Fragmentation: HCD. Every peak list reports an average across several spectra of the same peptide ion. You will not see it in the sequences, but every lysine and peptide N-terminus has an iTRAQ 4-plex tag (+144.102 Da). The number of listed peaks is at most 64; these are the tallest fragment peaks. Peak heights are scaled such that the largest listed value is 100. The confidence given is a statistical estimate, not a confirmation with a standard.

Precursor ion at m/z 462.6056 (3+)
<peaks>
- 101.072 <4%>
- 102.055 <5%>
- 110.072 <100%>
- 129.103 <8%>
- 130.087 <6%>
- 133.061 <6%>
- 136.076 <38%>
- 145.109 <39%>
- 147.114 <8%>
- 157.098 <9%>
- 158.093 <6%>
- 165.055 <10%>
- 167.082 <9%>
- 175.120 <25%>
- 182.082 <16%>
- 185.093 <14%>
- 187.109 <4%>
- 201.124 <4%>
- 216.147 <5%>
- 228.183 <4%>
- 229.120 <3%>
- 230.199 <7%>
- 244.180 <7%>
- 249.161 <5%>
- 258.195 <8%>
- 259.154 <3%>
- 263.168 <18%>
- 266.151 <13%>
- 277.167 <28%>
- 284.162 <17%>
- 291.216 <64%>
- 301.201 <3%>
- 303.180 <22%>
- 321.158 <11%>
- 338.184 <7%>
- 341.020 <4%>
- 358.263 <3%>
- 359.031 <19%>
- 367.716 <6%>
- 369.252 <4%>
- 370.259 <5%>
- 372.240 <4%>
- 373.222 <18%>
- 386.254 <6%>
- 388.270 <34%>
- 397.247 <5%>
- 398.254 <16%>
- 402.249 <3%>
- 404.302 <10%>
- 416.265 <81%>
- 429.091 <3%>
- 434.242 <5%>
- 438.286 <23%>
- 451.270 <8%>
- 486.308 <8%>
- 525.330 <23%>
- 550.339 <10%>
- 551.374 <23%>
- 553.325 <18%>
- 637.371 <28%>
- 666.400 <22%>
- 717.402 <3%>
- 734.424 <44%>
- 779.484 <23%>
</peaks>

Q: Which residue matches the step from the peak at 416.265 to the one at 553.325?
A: The step is 137.060; histidine (H) has residue mass 137.059 and matches it.

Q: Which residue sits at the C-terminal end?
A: Arginine [R].

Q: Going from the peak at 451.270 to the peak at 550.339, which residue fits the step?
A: Gap: 99.069 | Match: valine (V) | Residue mass: 99.068

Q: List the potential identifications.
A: ASLHVPSVLYR
ID confidence: 99%
Other contenders: none found

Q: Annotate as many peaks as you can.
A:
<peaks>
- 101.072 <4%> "?"
- 102.055 <5%> "?"
- 110.072 <100%> "imm(H)"
- 129.103 <8%> "?"
- 130.087 <6%> "?"
- 133.061 <6%> "?"
- 136.076 <38%> "imm(Y)"
- 145.109 <39%> "tag ion"
- 147.114 <8%> "?"
- 157.098 <9%> "internal-PS-CO"
- 158.093 <6%> "y1-NH3"
- 165.055 <10%> "?"
- 167.082 <9%> "internal-PS-H2O"
- 175.120 <25%> "y1"
- 182.082 <16%> "?"
- 185.093 <14%> "internal-PS"
- 187.109 <4%> "internal-SV"
- 201.124 <4%> "internal-SL"
- 216.147 <5%> "b1"
- 228.183 <4%> "?"
- 229.120 <3%> "?"
- 230.199 <7%> "?"
- 244.180 <7%> "?"
- 249.161 <5%> "?"
- 258.195 <8%> "?"
- 259.154 <3%> "?"
- 263.168 <18%> "?"
- 266.151 <13%> "internal-VPS-H2O"
- 277.167 <28%> "b4²⁺"
- 284.162 <17%> "internal-VPS"
- 291.216 <64%> "?"
- 301.201 <3%> "?"
- 303.180 <22%> "b2"
- 321.158 <11%> "y2-NH3"
- 338.184 <7%> "y2"
- 341.020 <4%> "?"
- 358.263 <3%> "?"
- 359.031 <19%> "?"
- 367.716 <6%> "y6²⁺"
- 369.252 <4%> "?"
- 370.259 <5%> "?"
- 372.240 <4%> "?"
- 373.222 <18%> "?"
- 386.254 <6%> "?"
- 388.270 <34%> "a3"
- 397.247 <5%> "internal-PSVL"
- 398.254 <16%> "b3-H2O"
- 402.249 <3%> "?"
- 404.302 <10%> "?"
- 416.265 <81%> "b3"
- 429.091 <3%> "?"
- 434.242 <5%> "y3-NH3"
- 438.286 <23%> "?"
- 451.270 <8%> "y3"
- 486.308 <8%> "?"
- 525.330 <23%> "a4"
- 550.339 <10%> "y4"
- 551.374 <23%> "?"
- 553.325 <18%> "b4"
- 637.371 <28%> "y5"
- 666.400 <22%> "?"
- 717.402 <3%> "y6-NH3"
- 734.424 <44%> "y6"
- 779.484 <23%> "?"
</peaks>

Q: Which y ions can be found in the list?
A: y1, y2, y3, y4, y5 and y6.

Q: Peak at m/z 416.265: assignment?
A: The peak at m/z 416.265 comes from b3, that is, the first 3 residues (ASL), charge 1+.

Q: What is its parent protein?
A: High molecular weight rhoptry protein 3 (RhopH3, Q8I395), residues 539 to 549.